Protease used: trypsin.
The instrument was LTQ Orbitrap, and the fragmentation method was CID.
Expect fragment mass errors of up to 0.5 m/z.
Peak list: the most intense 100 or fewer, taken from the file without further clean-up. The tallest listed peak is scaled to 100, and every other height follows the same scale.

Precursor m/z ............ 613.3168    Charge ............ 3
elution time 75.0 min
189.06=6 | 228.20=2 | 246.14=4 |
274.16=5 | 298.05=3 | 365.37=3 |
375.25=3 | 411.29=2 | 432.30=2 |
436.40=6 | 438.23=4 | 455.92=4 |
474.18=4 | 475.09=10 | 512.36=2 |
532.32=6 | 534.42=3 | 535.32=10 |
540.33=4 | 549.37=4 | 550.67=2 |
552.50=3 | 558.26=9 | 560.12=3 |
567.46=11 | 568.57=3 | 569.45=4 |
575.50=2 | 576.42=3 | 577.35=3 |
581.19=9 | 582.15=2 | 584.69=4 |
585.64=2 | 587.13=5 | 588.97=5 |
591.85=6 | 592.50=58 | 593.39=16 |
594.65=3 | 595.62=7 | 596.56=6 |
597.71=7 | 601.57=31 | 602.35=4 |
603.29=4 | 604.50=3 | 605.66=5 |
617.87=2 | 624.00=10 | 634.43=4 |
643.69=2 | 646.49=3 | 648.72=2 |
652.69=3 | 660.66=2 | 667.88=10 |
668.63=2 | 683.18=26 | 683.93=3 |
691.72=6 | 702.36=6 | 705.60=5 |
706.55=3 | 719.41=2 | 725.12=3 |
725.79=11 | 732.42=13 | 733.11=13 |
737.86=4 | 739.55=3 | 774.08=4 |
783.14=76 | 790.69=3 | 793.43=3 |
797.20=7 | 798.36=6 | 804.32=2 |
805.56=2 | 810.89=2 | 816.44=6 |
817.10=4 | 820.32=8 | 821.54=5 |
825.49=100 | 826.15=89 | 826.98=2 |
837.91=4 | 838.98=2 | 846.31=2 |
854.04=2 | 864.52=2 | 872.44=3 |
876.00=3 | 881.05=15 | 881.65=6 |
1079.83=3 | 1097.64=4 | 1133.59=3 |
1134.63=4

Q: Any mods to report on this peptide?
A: No modifications to list.

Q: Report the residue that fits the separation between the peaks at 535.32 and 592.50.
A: The gap amounts to 57.18; the matching residue is glycine (G) at residue mass 57.02.

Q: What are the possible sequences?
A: STGEVMGLDKDLGVAFAK, 0.99

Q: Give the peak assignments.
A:
| m/z | ion |
|---|---|
| 535.32 | y5 |
| 592.50 | y6 |
| 475.09 | y9 2+ |
| 683.18 | y13 2+ |
| 732.42 | y14 2+ |
| 825.49 | y16 2+ |
| 189.06 | b2 |
| 246.14 | b3 |
| 375.25 | b4 |
| 474.18 | b5 |
| 1133.59 | b11 |
| 567.46 | b11 2+ |
| 624.00 | b12 2+ |
| 558.26 | b11-H2O 2+ |
| 593.39 | y6 13C |